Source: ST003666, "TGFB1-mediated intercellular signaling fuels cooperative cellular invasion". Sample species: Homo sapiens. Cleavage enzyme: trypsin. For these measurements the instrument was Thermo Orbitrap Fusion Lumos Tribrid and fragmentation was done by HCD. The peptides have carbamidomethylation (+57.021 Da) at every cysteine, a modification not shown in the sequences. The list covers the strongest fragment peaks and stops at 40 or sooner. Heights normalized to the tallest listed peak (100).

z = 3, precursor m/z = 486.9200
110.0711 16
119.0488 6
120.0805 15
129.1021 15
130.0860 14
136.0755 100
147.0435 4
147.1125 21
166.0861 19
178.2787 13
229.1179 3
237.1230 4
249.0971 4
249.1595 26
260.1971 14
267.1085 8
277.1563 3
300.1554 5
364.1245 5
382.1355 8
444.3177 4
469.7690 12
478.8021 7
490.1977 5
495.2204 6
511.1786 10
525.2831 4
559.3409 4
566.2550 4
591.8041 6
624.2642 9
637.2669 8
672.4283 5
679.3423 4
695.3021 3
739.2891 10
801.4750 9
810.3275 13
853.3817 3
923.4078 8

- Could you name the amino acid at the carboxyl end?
  Lysine, written K.

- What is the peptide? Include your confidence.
  YIDEHELDALLK
ID confidence: 99%

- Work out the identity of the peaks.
  147.1125 = y(1), 260.1971 = y(2), 444.3177 = y(4), 559.3409 = y(5), 672.4283 = y(6), 801.4750 = y(7), 469.7690 = y(8)²⁺, 591.8041 = y(10)²⁺, 277.1563 = b(2), 129.1021 = y(1)-H2O, 130.0860 = y(1)-NH3, 525.2831 = y(9)-H2O²⁺, 249.1595 = a(2), 229.1179 = int ID, 249.0971 = int EH-H2O, 267.1085 = int EH, 300.1554 = int LDA, 364.1245 = int DEH-H2O, 382.1355 = int DEH, 495.2204 = int IDEH, 511.1786 = int DEHE, 110.0711 = imm H, 136.0755 = imm Y